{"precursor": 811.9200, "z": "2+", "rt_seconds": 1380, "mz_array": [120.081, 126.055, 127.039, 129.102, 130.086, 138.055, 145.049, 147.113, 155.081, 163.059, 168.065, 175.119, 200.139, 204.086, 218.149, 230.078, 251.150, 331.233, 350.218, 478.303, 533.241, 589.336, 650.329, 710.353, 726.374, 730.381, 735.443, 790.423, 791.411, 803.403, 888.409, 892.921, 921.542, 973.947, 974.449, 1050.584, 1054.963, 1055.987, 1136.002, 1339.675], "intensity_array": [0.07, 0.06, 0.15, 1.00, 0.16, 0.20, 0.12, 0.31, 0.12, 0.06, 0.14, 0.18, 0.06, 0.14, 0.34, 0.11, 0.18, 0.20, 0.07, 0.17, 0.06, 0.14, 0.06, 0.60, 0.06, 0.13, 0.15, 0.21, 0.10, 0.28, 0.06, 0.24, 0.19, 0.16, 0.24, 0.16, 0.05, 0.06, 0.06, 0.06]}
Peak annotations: F immonium 120.081; y1-H2O 129.102; y1-NH3 130.086; y1 147.113; y2-H2O 200.139; y2 218.149; y3 331.233; y4 478.303; y5-H2O 589.336; y13²⁺ 726.374; y6 735.443; parent-NH3²⁺ 803.403; b8 888.409; y8 921.542; y9 1050.584
Possible sequences:
* (carb)-KGSEQESVKEFLAK (confident, 99%)
Modified residues: carbamylation on the N-terminus | Elemental formula: C70H115N19O25 | Monoisotopic mass: 1621.8312 Da | Mass error: -3.5 ppm | Matched intensity: 49% | Bond coverage: 8 of 13 | Protein: cAMP-dependent protein kinase catalytic subunit alpha (PRKACA, P17612) | Observed mass: 1621.825 Da

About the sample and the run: This one is from Homo sapiens. Sample details: material: lung tissue; clinical group: lung squamous cell carcinoma tumor; method: label-free LC-MS/MS, Q Exactive, basic reversed-phase fractionation; fraction: bRPLC fraction 08. Digestion of the proteins employed trypsin. Fragmentation type: HCD.